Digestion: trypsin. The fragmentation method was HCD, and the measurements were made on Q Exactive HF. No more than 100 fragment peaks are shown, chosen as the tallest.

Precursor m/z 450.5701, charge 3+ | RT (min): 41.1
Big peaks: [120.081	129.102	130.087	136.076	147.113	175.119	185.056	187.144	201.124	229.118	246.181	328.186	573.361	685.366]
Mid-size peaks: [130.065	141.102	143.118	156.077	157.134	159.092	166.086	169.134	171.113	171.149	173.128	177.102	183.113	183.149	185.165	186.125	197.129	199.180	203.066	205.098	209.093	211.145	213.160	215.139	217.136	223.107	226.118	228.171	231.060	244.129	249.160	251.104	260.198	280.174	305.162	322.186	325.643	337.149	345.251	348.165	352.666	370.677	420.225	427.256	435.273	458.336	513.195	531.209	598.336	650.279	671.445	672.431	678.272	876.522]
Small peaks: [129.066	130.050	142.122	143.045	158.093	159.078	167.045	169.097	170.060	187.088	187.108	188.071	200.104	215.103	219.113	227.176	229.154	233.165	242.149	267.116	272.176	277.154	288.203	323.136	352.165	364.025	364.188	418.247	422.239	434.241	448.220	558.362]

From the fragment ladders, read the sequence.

The neutral mass of the precursor (m/z 450.5701, 3+) is 1348.688 Da.

y ladder as read from the C-terminus, with water plus a proton (19.018) as the base:
y1 147.113: +128.095 = K
y2 246.181: +99.068 = V
y3 345.251: +99.070 = V
y4 458.336: +113.085 = L/I
y5 573.361: +115.025 = D
y6 672.431: +99.070 = V
y8 876.522: +204.091 = a gap that could be F + G
From the final y ion to the whole peptide (MH+): 473.17 = residues not identified by this step

Reading from the N-terminal end, the b series starts at a proton (1.007):
b2 231.060: +230.053 = tentatively D + D
b(n) 531.209: +300.149 = residues not identified by this step
b(n) 678.272: +147.063 = F

Across the two ladders, b 231.060 to the complement of y 876.522: 243.12 = a gap that could be D + K, or R + S
Across the two ladders, b 531.209 to the complement of y 876.522: 57.03 = G

The steps fix [230.053][243.12]GFVDLVVK, where a mass stands for residues that they leave open. Any L could be I.

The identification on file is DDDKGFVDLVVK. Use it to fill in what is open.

230.053 = DD (calculated 230.054)
243.12 = DK (calculated 243.122)
Its calculated mass is 1348.687 Da, and the precursor gives 1348.688.

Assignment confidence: 99%
What each peak is: 120.081 = imm. F, 129.102 = y1-H2O, 130.087 = y1-NH3, 147.113 = y1, 173.128 = y3++, 203.066 = a2, 228.171 = y2-H2O, 229.154 = y2-NH3, 231.060 = b2, 246.181 = y2, 328.186 = internal VDL, 345.251 = y3, 427.256 = internal VDLV, 448.220 = internal DKGF, 458.336 = y4, 513.195 = b5-H2O, 531.209 = b5, 573.361 = y5, 650.279 = a6, 672.431 = y6, 678.272 = b6, 876.522 = y8